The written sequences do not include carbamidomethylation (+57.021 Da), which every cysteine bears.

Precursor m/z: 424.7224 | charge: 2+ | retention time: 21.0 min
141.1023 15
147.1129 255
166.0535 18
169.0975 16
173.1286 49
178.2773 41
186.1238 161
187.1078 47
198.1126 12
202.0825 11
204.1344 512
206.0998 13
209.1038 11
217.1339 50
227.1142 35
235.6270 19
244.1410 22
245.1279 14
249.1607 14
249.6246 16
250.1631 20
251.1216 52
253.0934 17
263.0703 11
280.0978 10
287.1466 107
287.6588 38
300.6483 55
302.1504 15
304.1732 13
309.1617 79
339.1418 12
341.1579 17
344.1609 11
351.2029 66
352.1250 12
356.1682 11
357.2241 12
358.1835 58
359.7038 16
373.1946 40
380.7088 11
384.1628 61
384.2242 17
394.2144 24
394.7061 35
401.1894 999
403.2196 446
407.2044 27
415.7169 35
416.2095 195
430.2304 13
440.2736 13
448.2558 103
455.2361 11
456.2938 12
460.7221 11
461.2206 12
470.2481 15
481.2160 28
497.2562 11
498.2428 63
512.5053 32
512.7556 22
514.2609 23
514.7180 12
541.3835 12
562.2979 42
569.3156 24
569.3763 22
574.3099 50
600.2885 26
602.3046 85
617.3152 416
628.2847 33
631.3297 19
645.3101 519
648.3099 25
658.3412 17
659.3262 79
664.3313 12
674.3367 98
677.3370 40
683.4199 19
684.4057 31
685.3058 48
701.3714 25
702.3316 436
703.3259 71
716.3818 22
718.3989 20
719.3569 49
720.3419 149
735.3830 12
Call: [+43.0058]-SRNPFGK
Estimated probability: 90%
Other candidates: none
Share of listed intensity explained: 67%
Bond coverage: 6 of 6
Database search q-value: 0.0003
Precursor neutral mass: 847.430 Da
Identified fragments: 147.1129 -> y1 | 186.1238 -> y2-H2O | 187.1078 -> y2-NH3 | 204.1344 -> y2 | 217.1339 -> internal-PF-CO | 245.1279 -> internal-PF | 249.6246 -> b4++ | 287.1466 -> b2 | 302.1504 -> internal-PFG | 351.2029 -> y3 | 359.7038 -> y6++ | 373.1946 -> a3 | 384.1628 -> b3-NH3 | 401.1894 -> b3 | 415.7169 -> precursor-H2O++ | 416.2095 -> precursor-NH3++ | 448.2558 -> y4 | 470.2481 -> a4 | 481.2160 -> b4-NH3 | 498.2428 -> b4 | 562.2979 -> y5 | 617.3152 -> a5 | 628.2847 -> b5-NH3 | 645.3101 -> b5 | 674.3367 -> a6 | 685.3058 -> b6-NH3 | 701.3714 -> y6-NH3 | 702.3316 -> b6 | 718.3989 -> y6

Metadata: The study's record names Homo sapiens and Mus musculus. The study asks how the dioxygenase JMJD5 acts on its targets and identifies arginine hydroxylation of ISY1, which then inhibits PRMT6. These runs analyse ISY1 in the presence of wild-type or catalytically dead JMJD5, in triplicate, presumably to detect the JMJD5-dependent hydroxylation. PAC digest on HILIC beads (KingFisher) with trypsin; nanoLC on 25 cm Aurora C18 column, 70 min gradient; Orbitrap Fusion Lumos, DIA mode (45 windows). Recorded for this sample: genotype: JMJD5 wild type. The protease here was trypsin. Mass spectrometer: Orbitrap Fusion Lumos. Fragmentation method: HCD.